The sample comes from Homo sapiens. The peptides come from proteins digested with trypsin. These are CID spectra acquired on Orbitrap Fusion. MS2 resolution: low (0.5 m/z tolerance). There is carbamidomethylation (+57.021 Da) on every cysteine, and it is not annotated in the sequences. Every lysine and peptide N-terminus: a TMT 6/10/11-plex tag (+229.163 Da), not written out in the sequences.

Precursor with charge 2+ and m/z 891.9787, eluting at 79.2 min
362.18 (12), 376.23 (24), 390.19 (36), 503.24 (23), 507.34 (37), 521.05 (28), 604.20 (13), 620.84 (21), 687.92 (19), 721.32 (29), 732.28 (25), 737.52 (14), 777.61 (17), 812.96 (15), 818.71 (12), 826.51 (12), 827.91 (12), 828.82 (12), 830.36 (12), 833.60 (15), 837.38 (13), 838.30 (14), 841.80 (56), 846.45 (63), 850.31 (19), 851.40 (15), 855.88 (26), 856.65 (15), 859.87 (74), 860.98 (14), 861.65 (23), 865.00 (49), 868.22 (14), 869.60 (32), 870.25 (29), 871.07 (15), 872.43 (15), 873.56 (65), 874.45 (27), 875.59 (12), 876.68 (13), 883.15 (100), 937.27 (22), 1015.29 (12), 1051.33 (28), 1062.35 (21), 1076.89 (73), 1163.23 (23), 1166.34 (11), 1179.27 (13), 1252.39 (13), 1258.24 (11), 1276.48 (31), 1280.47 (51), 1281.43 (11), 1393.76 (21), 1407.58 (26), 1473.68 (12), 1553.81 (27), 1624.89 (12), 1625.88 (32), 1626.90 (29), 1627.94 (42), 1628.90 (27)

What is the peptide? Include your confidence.
CITQNSETIMK
Chance of being right: 0.99

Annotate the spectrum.
362.18 (a_1), 376.23 (y_1), 390.19 (b_1), 503.24 (b_2), 507.34 (y_2), 604.20 (b_3), 721.32 (y_4), 732.28 (b_4), 846.45 (b_5), 850.31 (y_5), 883.15 (parent-H2O(2+)), 937.27 (y_6), 1051.33 (y_7), 1062.35 (b_7), 1276.48 (b_9), 1280.47 (y_9), 1281.43 (y_9+i), 1393.76 (y_10), 1407.58 (b_10)

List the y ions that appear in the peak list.
y1, y2, y4, y5, y6, y7, y9 and y10.

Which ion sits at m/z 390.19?
The m/z 390.19 peak is b_1, meaning the first residue (C), charge 1+.